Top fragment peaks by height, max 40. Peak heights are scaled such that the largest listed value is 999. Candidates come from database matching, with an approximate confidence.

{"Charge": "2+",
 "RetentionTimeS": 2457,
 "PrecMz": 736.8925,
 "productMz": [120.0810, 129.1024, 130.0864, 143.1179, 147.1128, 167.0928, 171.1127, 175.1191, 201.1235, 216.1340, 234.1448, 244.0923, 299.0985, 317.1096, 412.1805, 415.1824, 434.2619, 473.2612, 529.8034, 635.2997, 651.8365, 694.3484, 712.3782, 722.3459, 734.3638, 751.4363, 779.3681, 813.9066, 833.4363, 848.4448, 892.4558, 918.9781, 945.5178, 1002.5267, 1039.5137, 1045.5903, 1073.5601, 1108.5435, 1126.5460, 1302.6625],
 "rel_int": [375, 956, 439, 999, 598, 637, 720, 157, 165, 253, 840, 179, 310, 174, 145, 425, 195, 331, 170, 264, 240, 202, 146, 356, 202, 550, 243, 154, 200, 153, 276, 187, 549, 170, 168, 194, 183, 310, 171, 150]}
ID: AVEDIH(cam)GLFSLSK, probability 90%
Formula: C66H105N17O21
Share of listed intensity explained: 74%
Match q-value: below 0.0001
Protein match: Eukaryotic translation initiation factor 3 subunit A (EIF3A, Q14152)
Taxon: Homo sapiens
Measured neutral mass: 1471.770 Da
Peak annotations: Imm-F 120.0810, y1-18 129.1024, y1-17 130.0864, a2 143.1179, y1 147.1128, b2 171.1127, internal SL 201.1235, y2-18 216.1340, y2 234.1448, b4 415.1824, y4 434.2619, y8^2+ 473.2612, y9^2+ 529.8034, y11^2+ 651.8365, a6 694.3484, b6 722.3459, y7 751.4363, b7 779.3681, b8 892.4558, y8 945.5178, b9 1039.5137, b10-18 1108.5435, b10 1126.5460, y11 1302.6625

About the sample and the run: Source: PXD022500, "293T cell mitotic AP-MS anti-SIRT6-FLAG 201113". The sample is from Homo sapiens. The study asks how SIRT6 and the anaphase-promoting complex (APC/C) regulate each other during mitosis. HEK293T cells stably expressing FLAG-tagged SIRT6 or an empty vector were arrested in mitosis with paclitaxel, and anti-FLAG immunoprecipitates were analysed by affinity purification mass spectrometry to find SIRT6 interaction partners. Conditions of this sample: strain: HEK293T; material: cells; treatment: paclitaxel (mitotic arrest); time: mitosis; medium: DMEM with 10% fetal bovine serum; extract: anti-FLAG immunoprecipitation, in-gel digest. Protease for the digest: trypsin. Tandem mass spectra were obtained on Q Exactive HF by means of HCD fragmentation.